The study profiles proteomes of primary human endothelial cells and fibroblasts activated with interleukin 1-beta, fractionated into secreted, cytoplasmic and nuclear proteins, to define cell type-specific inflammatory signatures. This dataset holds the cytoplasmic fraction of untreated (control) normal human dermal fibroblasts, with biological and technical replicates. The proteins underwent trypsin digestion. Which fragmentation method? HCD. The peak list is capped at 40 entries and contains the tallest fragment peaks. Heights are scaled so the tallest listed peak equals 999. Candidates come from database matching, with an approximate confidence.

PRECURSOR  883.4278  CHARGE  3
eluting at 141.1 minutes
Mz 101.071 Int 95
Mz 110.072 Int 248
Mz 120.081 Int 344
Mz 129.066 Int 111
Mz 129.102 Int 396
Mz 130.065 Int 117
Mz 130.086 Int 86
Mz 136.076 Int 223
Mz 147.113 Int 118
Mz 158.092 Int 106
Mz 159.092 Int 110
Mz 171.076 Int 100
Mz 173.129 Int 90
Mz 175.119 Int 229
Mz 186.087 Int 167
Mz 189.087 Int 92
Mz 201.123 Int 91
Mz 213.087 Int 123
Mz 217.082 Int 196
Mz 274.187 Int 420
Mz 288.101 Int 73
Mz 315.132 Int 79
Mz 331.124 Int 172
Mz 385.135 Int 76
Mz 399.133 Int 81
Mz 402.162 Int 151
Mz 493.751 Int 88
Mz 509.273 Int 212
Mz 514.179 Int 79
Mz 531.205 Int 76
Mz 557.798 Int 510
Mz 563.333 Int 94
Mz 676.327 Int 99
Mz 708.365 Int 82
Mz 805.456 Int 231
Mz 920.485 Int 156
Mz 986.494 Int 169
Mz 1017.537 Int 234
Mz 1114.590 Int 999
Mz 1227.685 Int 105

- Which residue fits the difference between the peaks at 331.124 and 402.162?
  The distance between the peaks is 71.038, which fits the residue mass of alanine (A), 71.037.

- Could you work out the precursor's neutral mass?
  Subtract 1.00728 from the m/z and multiply the result by 3: 2647.262 Da.

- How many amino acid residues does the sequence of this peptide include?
  Its length is 23 residues.

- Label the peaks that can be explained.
  147.113 = y1, 563.333 = y4, 805.456 = y6, 920.485 = y7, 1017.537 = y8, 509.273 = y8²⁺, 1114.590 = y9, 557.798 = y9²⁺, 1227.685 = y10, 217.082 = b2, 331.124 = b3, 402.162 = b4, 531.205 = b5, 129.102 = y1-H2O, 130.086 = y1-NH3, 385.135 = b4-NH3, 514.179 = b5-NH3, 189.087 = a2, 158.092 = int(NA-CO), 173.129 = int(SI-CO), 186.087 = int(NA), 201.123 = int(SI), 213.087 = int(PD), 315.132 = int(NAE), 708.365 = int(PPDIER), 101.071 = imm. Q, 136.076 = imm. Y, 159.092 = imm. W

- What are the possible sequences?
  #1 TDNAEWSIQGM(+15.99)TALPPDIERPYK (0.99)

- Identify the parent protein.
  DBH-like monooxygenase protein 1 (MOXD1, Q6UVY6), residues 553 to 575.